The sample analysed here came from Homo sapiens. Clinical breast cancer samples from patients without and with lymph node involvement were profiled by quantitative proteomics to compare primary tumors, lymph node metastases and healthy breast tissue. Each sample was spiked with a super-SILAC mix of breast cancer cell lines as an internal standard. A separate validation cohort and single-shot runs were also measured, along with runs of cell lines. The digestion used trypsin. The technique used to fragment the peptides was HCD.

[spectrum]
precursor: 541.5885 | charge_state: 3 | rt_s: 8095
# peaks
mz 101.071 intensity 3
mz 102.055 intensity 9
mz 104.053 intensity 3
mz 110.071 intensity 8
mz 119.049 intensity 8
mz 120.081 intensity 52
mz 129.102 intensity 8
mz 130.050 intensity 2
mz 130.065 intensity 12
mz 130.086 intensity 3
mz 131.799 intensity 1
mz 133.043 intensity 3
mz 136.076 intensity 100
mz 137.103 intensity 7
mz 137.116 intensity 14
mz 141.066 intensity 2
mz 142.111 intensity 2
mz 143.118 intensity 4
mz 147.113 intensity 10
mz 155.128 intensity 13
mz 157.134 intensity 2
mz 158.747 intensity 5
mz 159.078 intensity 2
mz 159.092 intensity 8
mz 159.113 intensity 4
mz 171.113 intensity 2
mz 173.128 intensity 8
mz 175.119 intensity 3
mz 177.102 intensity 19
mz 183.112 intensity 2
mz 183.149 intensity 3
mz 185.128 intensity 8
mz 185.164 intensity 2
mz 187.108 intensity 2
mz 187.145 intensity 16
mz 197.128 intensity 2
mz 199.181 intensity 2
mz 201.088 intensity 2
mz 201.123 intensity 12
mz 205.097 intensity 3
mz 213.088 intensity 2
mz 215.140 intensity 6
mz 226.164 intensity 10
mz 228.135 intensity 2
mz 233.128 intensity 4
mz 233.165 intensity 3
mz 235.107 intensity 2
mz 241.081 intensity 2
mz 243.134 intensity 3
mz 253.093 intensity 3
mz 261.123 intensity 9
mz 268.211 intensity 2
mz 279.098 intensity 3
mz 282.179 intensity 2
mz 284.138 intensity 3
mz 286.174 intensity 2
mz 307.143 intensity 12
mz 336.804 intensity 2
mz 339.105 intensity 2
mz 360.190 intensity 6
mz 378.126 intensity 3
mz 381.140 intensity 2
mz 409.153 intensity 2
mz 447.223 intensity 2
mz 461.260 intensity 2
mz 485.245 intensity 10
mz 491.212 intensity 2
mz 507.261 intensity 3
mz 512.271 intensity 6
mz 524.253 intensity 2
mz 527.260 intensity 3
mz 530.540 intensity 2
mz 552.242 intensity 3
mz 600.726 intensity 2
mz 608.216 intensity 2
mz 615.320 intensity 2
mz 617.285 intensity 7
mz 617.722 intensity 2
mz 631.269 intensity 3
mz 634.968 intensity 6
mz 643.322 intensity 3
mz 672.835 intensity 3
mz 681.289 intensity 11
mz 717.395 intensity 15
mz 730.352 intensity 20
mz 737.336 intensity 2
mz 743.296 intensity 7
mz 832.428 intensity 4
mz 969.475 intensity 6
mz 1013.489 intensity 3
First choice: YN[+0.9840]DFLHDPLSLC[+57.0215]K 0.99
Error: -0.6 ppm
Share of listed intensity explained: 50%
Protein: Putative phospholipase B-like 2 (PLBD2, Q8NHP8)
Protein's organism: Homo sapiens
Observed mass: 1621.744 Da
Residues whose order the peaks leave open: F4-L5, P8-L9, S10-L11
Fragment assignments: y1 (147.113), y2 (307.143), y4 (507.261), y6 (717.395), y7 (832.428), y8 (969.475), y8^2+ (485.245), y10^2+ (615.320), y11^2+ (672.835), y12^2+ (730.352), b2 (279.098), y1-H2O (129.102), y1-NH3 (130.086), int. LS-CO (173.128), int. LS-H2O (183.112), int. LS (201.123), int. DP (213.088), int. HD (253.093), int. N[+0.9840]DF (378.126), int. N[+0.9840]DFL (491.212), imm H (110.071), imm F (120.081), imm C(cam) (133.043), imm Y (136.076)